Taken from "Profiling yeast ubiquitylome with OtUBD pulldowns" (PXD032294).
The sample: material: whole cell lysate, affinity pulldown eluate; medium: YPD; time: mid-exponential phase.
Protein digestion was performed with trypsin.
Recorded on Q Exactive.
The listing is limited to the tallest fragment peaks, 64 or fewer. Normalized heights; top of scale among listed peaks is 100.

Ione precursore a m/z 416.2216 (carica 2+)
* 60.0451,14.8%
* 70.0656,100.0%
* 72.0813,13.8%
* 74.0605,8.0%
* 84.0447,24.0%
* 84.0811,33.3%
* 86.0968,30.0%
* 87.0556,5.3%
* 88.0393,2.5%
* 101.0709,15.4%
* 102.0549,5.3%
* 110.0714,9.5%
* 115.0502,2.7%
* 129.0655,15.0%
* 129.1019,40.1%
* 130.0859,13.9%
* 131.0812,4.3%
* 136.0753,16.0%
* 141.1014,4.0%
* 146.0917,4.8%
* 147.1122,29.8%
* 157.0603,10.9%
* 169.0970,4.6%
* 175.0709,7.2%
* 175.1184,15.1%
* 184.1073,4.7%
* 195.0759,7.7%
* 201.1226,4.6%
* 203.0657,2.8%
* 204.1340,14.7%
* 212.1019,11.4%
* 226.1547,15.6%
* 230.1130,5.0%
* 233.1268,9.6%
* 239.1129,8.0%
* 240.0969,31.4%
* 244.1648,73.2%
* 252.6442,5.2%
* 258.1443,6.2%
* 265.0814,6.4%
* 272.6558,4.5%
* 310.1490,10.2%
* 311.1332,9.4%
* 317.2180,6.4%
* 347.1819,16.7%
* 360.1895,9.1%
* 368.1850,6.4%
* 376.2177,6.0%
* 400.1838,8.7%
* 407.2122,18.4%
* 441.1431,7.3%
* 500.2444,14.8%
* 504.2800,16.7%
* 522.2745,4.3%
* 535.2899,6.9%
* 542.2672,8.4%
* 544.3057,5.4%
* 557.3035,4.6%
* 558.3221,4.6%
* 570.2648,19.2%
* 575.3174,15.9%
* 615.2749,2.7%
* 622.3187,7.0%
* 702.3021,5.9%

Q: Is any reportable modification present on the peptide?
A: No reportable modification.

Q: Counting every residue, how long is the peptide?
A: 7 residues long.

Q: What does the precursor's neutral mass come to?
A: 830.429 Da, calculated as (m/z − 1.00728) × 2.

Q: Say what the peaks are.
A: 70.0656 [imm. P], 244.1648 [y(2)], 129.1019 [y(1)-H2O], 84.0811 [imm. K-NH3], 240.0969 [b(2)-NH3], 147.1122 [y(1)], 84.0447 [imm. Q-NH3], 570.2648 [b(5)-H2O], 407.2122 [precursor-H2O²⁺], 504.2800 [y(4)], 136.0753 [imm. Y], 575.3174 [y(5)], 226.1547 [y(2)-H2O], 101.0709 [a(1)], 130.0859 [y(1)-NH3], 310.1490 [b(3)-H2O], 311.1332 [b(3)-NH3], 239.1129 [b(2)-H2O], 252.6442 [y(4)²⁺], 169.0970 [internal AP], 141.1014 [internal AP-CO]

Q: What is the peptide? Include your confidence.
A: QQAPYPK [0.98]

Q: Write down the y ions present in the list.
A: y1, y2, y4 and y5.

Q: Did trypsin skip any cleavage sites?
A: It has none.

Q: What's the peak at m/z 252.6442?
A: Assignment for m/z 252.6442: y(4)²⁺, i.e. the last 4 residues (PYPK), charge 2+.

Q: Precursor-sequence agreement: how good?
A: Referenced to the computed m/z of 416.2216, the error is 0.0 ppm.